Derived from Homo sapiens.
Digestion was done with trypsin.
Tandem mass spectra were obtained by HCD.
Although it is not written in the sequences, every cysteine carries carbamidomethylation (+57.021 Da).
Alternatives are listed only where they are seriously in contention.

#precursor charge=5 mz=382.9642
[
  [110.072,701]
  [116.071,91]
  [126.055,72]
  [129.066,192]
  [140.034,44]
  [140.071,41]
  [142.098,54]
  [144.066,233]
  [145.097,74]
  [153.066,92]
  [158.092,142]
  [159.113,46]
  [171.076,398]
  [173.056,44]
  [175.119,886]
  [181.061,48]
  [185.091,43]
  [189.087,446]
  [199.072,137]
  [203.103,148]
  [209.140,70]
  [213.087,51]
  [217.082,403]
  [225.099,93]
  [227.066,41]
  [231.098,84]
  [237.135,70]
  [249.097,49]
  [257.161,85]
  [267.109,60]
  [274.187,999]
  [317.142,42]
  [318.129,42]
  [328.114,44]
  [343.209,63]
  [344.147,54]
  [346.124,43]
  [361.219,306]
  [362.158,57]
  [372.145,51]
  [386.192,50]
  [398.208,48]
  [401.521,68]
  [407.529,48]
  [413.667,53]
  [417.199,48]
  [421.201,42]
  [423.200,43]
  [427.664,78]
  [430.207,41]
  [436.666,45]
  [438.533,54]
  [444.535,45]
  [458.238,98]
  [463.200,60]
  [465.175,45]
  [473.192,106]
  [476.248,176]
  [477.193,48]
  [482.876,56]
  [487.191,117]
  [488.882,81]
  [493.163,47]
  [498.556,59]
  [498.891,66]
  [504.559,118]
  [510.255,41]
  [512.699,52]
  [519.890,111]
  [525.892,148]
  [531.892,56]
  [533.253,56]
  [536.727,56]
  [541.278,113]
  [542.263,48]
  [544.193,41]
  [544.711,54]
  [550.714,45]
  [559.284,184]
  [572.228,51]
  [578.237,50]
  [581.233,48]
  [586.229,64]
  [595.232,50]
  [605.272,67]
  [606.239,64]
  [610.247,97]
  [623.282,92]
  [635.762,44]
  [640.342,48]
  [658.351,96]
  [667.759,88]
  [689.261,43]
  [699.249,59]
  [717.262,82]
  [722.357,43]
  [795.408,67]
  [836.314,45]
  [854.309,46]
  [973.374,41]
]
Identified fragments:
175.119: y1
274.187: y2
361.219: y3
476.248: y4
623.282: y5
722.357: y6
430.207: y7 2+
407.529: y10 3+
488.882: y12 3+
531.892: y13 3+
217.082: b2
318.129: b3
595.232: b10 2+
158.092: y1-NH3
257.161: y2-NH3
343.209: y3-H2O
458.238: y4-H2O
559.284: y5-CH4SO
605.272: y5-H2O
658.351: y6-CH4SO
795.408: y7-CH4SO
398.208: y7-CH4SO 2+
421.201: y7-H2O 2+
533.253: y9-H2O 2+
199.072: b2-H2O
544.193: b5-H2O
586.229: b10-H2O 2+
635.762: b11-H2O 2+
189.087: a2
203.103: internal TE-CO
209.140: internal HV-CO
213.087: internal TE-H2O
225.099: internal HS
231.098: internal TE
237.135: internal HV
249.097: internal EH-H2O
267.109: internal EH
328.114: internal DTE-H2O
344.147: internal HSH-H2O
346.124: internal DTE
362.158: internal HSH
110.072: Imm-H
Best hit: TDTEDEHSHHVM[+15.9949]DSVR, 99%
Modified residues: oxidation on M12; Calculated mass: 1909.7861 Da; Precursor mass error: -0.8 ppm; Cleavages seen: 11 of 15; Stretches of unproven order: T1-D2, D5-E6, H7-H9